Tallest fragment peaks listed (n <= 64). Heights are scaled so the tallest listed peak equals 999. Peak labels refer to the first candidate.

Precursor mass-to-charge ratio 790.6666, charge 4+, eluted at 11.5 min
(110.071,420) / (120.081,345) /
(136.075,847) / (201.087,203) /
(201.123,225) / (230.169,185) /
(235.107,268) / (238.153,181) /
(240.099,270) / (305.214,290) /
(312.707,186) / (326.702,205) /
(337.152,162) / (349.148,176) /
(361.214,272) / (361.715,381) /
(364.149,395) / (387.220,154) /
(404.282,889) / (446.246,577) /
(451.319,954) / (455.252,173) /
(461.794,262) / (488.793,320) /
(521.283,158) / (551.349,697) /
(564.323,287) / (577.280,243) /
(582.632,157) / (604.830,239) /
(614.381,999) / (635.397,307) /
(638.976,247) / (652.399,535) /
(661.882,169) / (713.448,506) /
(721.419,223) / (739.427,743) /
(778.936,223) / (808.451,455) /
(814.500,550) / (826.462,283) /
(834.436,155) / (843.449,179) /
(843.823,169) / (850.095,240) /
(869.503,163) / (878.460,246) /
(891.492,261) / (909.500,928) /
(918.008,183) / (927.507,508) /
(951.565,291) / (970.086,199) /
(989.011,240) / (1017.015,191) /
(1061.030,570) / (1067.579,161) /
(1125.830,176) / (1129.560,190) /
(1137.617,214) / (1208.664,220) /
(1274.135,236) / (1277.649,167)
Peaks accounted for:
y1 +K[TMTpro] 451.319
y2 +Y 614.381
y3 +V 713.448
y4 +T 814.500
y5 +H 951.565
y7 +AD 1137.617
y8 +A 1208.664
y8 2+ 604.830
y13 2+ 878.460
y16 2+ +GGY 1017.015
b1 +[TMTpro]-V 404.282
b2 +F 551.349
b3 +T 652.399
b4 +S 739.427
b5 +S 826.462
b6 +T 927.507
y12-NH3 2+ 834.436
b4-H2O 721.419
b5-H2O 808.451
b6-H2O 909.500
AE internal 201.087
IS internal 201.123
YA internal 235.107
GGYA internal 349.148
YAE internal 364.149
imm. H 110.071
imm. F 120.081
imm. Y 136.075
intact tag 305.214
Match: [TMTpro]-VFTSSTISGGYAEYALAADHTVYK[TMTpro]
Certainty: firm
Not ruled out: none
Calculated mass: 3158.6421 Da
Precursor error: -1.5 ppm
Intensity explained: 61%
Backbone bonds with an ion: 15 of 23
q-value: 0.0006
Taxon: Homo sapiens
Neutral mass: 3158.637 Da

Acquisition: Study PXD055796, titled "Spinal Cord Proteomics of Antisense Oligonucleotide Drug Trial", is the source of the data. The sample comes from Homo sapiens. Sample conditions: run type: fraction series; material: spinal cord tissue; extract: high-pH reversed-phase peptide fraction; fraction: 06. The protease here was trypsin. Instrument: Orbitrap Astral, HCD.